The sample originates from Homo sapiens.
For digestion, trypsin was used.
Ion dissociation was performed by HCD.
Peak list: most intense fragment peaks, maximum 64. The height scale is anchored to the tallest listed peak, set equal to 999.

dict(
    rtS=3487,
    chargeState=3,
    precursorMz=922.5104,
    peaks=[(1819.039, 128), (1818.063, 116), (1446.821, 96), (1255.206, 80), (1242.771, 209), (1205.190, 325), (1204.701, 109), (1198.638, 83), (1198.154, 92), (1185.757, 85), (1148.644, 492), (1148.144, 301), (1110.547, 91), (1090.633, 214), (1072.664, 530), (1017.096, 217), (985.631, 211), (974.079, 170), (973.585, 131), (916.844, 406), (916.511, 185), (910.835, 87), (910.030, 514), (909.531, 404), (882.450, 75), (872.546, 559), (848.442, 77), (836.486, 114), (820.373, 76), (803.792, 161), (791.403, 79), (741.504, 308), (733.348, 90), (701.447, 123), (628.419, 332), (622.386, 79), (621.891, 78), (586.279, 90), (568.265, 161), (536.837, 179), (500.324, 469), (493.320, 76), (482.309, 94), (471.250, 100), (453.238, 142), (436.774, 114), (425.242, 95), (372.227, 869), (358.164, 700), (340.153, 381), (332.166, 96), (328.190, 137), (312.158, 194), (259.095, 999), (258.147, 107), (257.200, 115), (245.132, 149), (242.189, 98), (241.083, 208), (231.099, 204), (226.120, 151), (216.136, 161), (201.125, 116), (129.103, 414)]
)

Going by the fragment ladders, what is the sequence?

The precursor m/z of 922.5104 at charge 3+ translates to a neutral mass of 2764.509 Da.

Reading from the C-terminal end, the y series starts at water plus a proton (19.018):
y? 372.227: +353.209 = residues not identified by this step
y? 500.324: +128.097 = K
y? 628.419: +128.095 = K
y? 741.504: +113.085 = L/I
y? 872.546: +131.042 = M
y? 985.631: +113.085 = L/I
y? 1072.664: +87.033 = S
y? 1185.757: +113.093 = L/I
y? 1242.771: +57.014 = G
y? 1818.063: +575.292 = residues not identified by this step
From the final y ion to the full peptide (MH+): 947.45 = residues not identified by this step

b series | from N-terminus | start H+ (1.007):
b2 259.095: +258.088 = perhaps E + E
b3 358.164: +99.069 = V
b4 471.250: +113.086 = L/I
b5 586.279: +115.029 = D
b6 733.348: +147.069 = F
b7 820.373: +87.025 = S

Across the two ladders, b 820.373 to the complement of y 1818.063: 128.09 = K

Together the steps give <258.088>VLDFSK<575.292>GLSLMLKK<353.209>, with each open stretch written as its mass. Mass does not tell L from I, so L stands for either.

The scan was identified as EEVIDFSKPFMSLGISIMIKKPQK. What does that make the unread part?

EE accounts for the 258.088 gap (calc. 258.085).
PFMSL accounts for the 575.292 gap (calc. 575.278).
PQK accounts for the 353.209 gap (calc. 353.206).
Total: 2764.491 Da calculated, 2764.509 Da from the precursor.

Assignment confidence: 0.99
Ion assignments:
ion	m/z
y1-H2O	129.103
SL internal	201.125
SK internal	216.136
PQ internal	226.120
a2	231.099
b2-H2O	241.083
IK internal	242.189
PF internal	245.132
KK internal	257.200
y2-NH3	258.147
b2	259.095
VID internal	328.190
MSL internal	332.166
b3-H2O	340.153
b3	358.164
y3	372.227
y7^2	436.774
b4-H2O	453.238
b4	471.250
y4-H2O	482.309
y8^2	493.320
y4	500.324
y9^2	536.837
b5-H2O	568.265
b5	586.279
y11^2	621.891
y5	628.419
b6	733.348
y6	741.504
b7	820.373
y22^3	836.486
y7	872.546
y16^2	909.531
y16^2+i	910.030
p-H2O^3	916.511
p-NH3^3	916.844
y17^2	973.585
y17^2+i	974.079
y8	985.631
y18^2	1017.096
y9	1072.664
y19^2	1090.633
y20^2	1148.144
y20^2+i	1148.644
y10	1185.757
y11	1242.771
y16	1818.063